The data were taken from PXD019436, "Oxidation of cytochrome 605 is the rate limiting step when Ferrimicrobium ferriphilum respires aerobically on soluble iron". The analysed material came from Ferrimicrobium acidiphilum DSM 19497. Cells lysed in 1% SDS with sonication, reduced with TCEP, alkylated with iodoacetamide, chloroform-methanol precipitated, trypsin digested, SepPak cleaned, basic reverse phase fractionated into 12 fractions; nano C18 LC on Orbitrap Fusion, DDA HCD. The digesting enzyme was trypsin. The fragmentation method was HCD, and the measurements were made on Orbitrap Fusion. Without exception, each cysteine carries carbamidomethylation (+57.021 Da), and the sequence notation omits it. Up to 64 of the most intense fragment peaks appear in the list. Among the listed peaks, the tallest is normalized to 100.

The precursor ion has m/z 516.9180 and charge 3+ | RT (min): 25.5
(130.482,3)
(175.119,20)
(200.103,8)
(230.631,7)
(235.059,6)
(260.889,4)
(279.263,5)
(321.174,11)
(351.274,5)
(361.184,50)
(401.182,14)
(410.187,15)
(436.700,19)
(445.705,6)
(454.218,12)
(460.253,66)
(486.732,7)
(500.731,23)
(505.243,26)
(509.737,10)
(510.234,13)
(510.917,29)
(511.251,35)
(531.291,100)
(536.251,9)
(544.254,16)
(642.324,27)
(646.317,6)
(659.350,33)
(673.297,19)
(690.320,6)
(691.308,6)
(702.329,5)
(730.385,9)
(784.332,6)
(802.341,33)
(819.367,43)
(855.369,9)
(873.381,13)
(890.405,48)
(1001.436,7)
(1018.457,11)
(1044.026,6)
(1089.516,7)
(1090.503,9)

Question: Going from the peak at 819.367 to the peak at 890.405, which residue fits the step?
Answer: The difference is 71.038, which corresponds to alanine (A), residue mass 71.037.

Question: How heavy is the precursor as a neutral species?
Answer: A neutral mass of 1547.732 Da follows from (m/z − 1.00728) × 3.

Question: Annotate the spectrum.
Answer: 175.12 = y1; 200.10 = int. AQ; 230.63 = y4(2+); 361.18 = y3; 401.18 = b6-H2O(2+); 410.19 = b6(2+); 436.70 = b7-H2O(2+); 445.71 = b7(2+); 460.25 = y4; 500.73 = b8-H2O(2+); 509.74 = b8(2+); 510.92 = p-H2O(3+); 511.25 = p-NH3(3+); 531.29 = y5; 536.25 = b9-H2O(2+); 544.25 = b4-NH3; 642.32 = y6-NH3; 646.32 = y11(2+); 659.35 = y6; 673.30 = b5-NH3; 690.32 = b5; 702.33 = y12-NH3(2+); 730.39 = y7; 802.34 = b6-NH3; 819.37 = b6; 873.38 = b7-NH3; 890.41 = b7; 1001.44 = b8-NH3; 1018.46 = b8; 1089.52 = b9

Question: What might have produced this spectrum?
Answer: QERFEEAQAVAN[Deamidated]R
Reliability: 95%

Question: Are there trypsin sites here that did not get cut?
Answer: 1, located after R3.